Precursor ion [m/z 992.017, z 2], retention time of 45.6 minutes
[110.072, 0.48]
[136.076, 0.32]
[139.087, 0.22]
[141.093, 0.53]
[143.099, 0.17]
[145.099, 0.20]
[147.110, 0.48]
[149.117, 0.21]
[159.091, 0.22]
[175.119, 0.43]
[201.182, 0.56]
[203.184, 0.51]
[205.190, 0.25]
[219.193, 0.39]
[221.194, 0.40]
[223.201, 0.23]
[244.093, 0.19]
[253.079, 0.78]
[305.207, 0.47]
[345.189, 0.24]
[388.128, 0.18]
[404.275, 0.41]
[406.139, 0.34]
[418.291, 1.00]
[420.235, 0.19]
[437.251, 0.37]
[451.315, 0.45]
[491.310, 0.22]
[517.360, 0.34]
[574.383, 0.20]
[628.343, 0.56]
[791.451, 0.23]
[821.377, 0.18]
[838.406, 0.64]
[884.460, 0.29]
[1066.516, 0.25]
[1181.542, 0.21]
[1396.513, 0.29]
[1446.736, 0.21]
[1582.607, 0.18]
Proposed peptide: (+304.21)-LVGLN(+0.98)DLDQGSEYVR 90% or (+304.21)-LVGLNDLDQGSEYVR isolated at M+1 5%
Elemental formula: C79[13C]7H139N22[15N]O30 | Calculated mass: 1982.0263 Da | Intensity explained: 28% | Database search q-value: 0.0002 | Order not fixed by the main ion series: L4-N5, L7-D8, Q9-E12, Y13-V14
Peaks accounted for (top candidate): 418.291 [b1] | 838.406 [y7] | 175.119 [y1] | 437.251 [y3] | 517.360 [b2] | 136.076 [immonium Y] | 1066.516 [y9] | 1181.542 [y10] | 574.383 [b3] | 821.377 [y7-17]

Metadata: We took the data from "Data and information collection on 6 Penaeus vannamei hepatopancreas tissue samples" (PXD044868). Taxon: Penaeus vannamei. Shrimp (Penaeus vannamei) were injected with dsRNA against interferon regulatory factor (PvIRF) or control EGFP dsRNA, then infected with white spot syndrome virus 12 h later. Hepatopancreas was collected 12 h after infection, pooled into three subgroups per group, and profiled by iTRAQ quantitative proteomics. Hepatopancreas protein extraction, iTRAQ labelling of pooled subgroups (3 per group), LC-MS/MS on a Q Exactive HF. Recorded for this sample: material: hepatopancreas; treatment: white spot syndrome virus infection; time: 12 h post infection. Proteins were proteolysed with trypsin. Spectrometer: Q Exactive HF.